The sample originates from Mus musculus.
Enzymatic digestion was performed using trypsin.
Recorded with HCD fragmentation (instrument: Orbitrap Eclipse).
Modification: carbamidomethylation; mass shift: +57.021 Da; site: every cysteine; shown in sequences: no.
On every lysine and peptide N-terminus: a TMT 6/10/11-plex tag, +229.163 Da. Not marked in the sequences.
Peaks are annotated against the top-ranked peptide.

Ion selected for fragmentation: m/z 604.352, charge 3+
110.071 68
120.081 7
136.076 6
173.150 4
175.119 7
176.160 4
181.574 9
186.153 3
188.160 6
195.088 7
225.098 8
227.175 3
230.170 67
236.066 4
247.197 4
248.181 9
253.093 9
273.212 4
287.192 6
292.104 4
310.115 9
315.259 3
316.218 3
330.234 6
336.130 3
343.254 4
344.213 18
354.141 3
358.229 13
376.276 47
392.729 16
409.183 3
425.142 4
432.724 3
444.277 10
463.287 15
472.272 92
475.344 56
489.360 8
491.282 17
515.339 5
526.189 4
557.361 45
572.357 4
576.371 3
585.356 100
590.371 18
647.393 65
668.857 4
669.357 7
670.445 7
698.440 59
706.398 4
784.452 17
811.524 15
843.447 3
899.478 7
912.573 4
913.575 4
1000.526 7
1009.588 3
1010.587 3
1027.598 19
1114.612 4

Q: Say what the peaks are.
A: y1 +K = 376.276 | y2 +V = 475.344 | y3 +D = 590.371 | y4 +G = 647.393 | y5 +H = 784.452 | y5++ = 392.729 | y6 +D = 899.478 | y7 +T = 1000.526 | b1 +G = 287.192 | b2 +A = 358.229 | b3 +N = 472.272 | b4 +I = 585.356 | b5 +L = 698.440 | b6 +L = 811.524 | b7 +T = 912.573 | b8 +D = 1027.598 | b11++ +HGD = 668.857 | y3-H2O = 572.357 | b8-H2O = 1009.588 | a2 = 330.234 | a3 = 444.277 | a4 = 557.361 | a5 = 670.445 | internal HG = 195.088 | internal DH-CO = 225.098 | internal IL = 227.175 | internal DH = 253.093 | internal DHG = 310.115 | internal TDH-H2O = 336.130 | internal TDH = 354.141 | internal HGDV = 409.183 | internal DHGD = 425.142 | Imm-H = 110.071 | intact tag = 230.170 | b8-H2O isotope = 1010.587

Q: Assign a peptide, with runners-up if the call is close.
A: GANILLTDHGDVK
Probability correct: 0.99

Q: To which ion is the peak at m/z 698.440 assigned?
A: m/z 698.440 corresponds to b5, i.e. the first 5 residues (GANIL), charge 1+.

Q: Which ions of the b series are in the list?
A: b1, b2, b3, b4, b5, b6, b7, b8 and b11.